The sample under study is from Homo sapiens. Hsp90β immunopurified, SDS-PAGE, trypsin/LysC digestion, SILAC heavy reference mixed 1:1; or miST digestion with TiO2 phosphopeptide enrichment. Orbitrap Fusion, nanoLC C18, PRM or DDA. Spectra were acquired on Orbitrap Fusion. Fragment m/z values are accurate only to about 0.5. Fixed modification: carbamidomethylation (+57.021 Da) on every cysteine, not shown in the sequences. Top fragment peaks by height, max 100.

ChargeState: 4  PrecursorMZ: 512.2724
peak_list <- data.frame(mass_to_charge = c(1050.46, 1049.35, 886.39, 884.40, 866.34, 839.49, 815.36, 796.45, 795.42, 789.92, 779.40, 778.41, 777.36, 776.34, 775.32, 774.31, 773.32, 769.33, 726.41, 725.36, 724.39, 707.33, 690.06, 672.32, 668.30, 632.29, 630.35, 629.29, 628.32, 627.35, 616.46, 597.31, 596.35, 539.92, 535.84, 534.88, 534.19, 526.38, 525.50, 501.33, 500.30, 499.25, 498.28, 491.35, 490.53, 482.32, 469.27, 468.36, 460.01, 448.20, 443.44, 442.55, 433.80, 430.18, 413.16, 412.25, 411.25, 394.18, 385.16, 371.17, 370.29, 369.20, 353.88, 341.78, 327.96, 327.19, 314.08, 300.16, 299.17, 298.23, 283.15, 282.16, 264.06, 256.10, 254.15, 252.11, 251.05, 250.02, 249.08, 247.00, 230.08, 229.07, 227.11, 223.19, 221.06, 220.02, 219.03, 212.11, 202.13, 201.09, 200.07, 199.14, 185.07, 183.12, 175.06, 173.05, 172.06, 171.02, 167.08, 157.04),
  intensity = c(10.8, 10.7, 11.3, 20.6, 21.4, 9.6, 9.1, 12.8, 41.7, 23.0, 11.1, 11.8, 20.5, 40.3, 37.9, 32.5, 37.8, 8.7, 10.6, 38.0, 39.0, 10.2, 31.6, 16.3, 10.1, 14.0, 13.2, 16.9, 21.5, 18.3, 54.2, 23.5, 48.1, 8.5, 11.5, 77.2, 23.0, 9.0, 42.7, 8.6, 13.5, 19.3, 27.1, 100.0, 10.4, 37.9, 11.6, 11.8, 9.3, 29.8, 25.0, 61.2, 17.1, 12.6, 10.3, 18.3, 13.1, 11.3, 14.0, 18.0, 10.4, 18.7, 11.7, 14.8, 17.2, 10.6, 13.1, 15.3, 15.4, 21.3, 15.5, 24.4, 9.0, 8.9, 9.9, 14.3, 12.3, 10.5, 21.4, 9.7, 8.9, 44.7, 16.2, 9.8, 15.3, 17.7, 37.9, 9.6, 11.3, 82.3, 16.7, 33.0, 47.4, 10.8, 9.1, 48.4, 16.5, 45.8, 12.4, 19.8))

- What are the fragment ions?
  185.07 -> y1 +R(+10), 282.16 -> y2 +P, 448.20 -> y3 +R(+10), 884.40 -> y7, 491.35 -> y8++ +P, 534.88 -> y9++ +S, 616.46 -> y10++ +Y, 690.06 -> y11++ +F, 789.92 -> y13++ +EA, 839.49 -> y14++ +V, 227.11 -> b2 +LL, 298.23 -> b3 +A, 369.20 -> b4 +A, 468.36 -> b5 +V, 668.30 -> b7 +EA, 815.36 -> b8 +F, 199.14 -> a2

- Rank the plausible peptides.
  LLAAVEAFYSPPSHDR(+10)PR(+10) 99%